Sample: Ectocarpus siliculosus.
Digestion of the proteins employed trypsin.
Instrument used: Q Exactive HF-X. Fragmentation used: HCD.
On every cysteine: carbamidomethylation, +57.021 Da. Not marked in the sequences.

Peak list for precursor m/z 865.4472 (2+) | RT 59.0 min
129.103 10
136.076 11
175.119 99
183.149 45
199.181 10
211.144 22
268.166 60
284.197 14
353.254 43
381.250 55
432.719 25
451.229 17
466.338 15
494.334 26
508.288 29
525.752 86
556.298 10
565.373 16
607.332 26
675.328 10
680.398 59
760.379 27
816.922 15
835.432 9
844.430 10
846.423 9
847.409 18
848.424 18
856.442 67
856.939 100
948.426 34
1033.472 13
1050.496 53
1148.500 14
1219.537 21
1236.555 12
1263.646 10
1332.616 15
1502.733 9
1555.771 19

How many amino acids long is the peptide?
15 residues in total.

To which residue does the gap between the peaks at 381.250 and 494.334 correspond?
Gap: 113.084 | Match: leucine or isoleucine (L/I) | Residue mass: 113.084

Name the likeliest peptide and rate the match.
PLGLLADADQERFER
Conf.: 99%
Also possible: n/a

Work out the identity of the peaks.
175.119 y1
451.229 y3
607.332 y4
1050.496 y8
525.752 y8++
1236.555 y10
675.328 y11++
760.379 y13++
816.922 y14++
211.144 b2
268.166 b3
381.250 b4
494.334 b5
565.373 b6
680.398 b7
1555.771 b14
846.423 y6-H2O
847.409 y6-NH3
1033.472 y8-NH3
1148.500 y9-NH3
1219.537 y10-NH3
1332.616 y11-NH3
1502.733 y13-NH3
183.149 a2
353.254 a4
466.338 a5
856.442 parent-H2O++
856.939 parent-NH3++
284.197 int. LGL

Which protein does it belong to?
Light harvesting complex protein (LHCP43, D7G1R8), residues 57 to 71; it is shared, with other genes numbering 1.

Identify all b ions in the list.
b2, b3, b4, b5, b6, b7 and b14.